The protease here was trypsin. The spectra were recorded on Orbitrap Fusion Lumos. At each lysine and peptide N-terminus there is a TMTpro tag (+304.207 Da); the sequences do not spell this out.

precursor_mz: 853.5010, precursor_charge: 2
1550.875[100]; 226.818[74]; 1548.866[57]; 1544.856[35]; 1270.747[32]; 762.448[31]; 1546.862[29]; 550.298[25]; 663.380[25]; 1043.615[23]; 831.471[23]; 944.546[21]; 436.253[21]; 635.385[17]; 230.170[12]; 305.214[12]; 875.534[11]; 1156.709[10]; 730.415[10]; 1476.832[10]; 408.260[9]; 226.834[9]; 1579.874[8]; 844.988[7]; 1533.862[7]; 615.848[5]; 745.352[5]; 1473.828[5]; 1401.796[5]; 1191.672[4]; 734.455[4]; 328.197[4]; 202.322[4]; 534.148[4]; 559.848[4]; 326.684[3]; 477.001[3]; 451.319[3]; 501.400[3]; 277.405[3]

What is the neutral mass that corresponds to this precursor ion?
The expression (m/z − 1.00728) × 2 evaluates to 1704.987 Da.

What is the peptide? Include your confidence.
{"MNIVITGGTGLIGR": "99%"}

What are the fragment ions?
y8: 730.415
y9: 831.471
y10: 944.546
y11: 1043.615
y12: 1156.709
y13: 1270.747
b1: 436.253
b2: 550.298
b3: 663.380
b4: 762.448
b5: 875.534
b9: 1191.672
y3-NH3: 328.197
a1: 408.260
a3: 635.385
a4: 734.455
precursor-NH3^2: 844.988
cleaved tag: 305.214